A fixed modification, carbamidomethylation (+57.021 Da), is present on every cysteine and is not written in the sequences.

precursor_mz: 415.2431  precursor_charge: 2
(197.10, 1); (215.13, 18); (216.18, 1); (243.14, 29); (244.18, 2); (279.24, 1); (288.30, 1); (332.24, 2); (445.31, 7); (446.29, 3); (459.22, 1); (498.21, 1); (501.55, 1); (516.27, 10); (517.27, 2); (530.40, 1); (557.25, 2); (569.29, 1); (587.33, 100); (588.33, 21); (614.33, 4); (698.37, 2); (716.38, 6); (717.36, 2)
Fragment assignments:
y3: 332.24
y4: 445.31
y5: 516.27
y6: 587.33
y7: 716.38
b2: 243.14
a2: 215.13
y5 iso1: 517.27
y6 iso1: 588.33
y7 iso1: 717.36
Likeliest peptide: LEAAINAK (confidence 0.99)
PTMs: none
Molecular formula: C36H64N10O12
Calculated monoisotopic mass: 828.4705 Da
Species: Bdellovibrio bacteriovorus
Stretches of unproven order: N6-K8

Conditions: Whole cell extracts or sucrose-gradient fractions digested with LysC/trypsin (iST PreOmics kit); nano-LC C18 with DMSO/formic acid gradients; data-dependent positive mode on Q Exactive (HCD) or LTQ Orbitrap Velos (CID); MaxQuant label-free quantification. Sample details: organism: Bdellovibrio bacteriovorus; material: cells; extract: sucrose gradient top fraction (soluble cytosolic proteins); method: LTQ Orbitrap Velos, CID, 120 min stepped gradient. Digestion was done with trypsin. Which fragmentation method? CID. Expect fragment mass errors of up to 0.5 m/z.